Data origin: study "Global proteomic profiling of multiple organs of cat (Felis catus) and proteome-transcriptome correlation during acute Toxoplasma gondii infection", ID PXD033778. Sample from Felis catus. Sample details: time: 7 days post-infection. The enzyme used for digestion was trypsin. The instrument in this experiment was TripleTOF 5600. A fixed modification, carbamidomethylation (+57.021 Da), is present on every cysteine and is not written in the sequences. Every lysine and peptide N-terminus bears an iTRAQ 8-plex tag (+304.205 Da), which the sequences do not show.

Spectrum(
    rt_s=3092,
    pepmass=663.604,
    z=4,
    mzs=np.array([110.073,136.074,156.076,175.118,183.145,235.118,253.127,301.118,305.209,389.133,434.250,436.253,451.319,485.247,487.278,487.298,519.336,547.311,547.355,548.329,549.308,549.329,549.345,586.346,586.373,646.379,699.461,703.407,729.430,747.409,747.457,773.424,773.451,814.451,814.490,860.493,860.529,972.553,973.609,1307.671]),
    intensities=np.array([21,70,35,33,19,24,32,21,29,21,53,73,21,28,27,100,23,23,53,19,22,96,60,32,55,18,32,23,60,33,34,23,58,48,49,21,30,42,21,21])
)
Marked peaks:
imm(Y) 136.07
y1 175.12
int ADN 301.12
int DSAD 389.13
y8-H2O++ 434.25
b1 436.25
y4 487.30
b2 549.33
y5 586.37
b3 646.38
y6 699.46
b4-H2O 729.43
y7 814.49
b5 860.53
y9 972.55
b6 973.61
y12 1307.67
Putative peptide: MLPTIIADNAGYDSADLVAQLR
Estimated probability: 99%
Runners-up: -
Modifications: only the fixed ones
Theoretical neutral mass: 2650.3943 Da
Intensity explained: 53%
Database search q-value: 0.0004
Protein: T-complex protein 1 subunit beta (CCT2, A0ABI7WXP9)
Organism: Felis catus
Order not fixed by the main ion series: T4-I5, A7-A10, G11-D13, S14-A15, A19-L21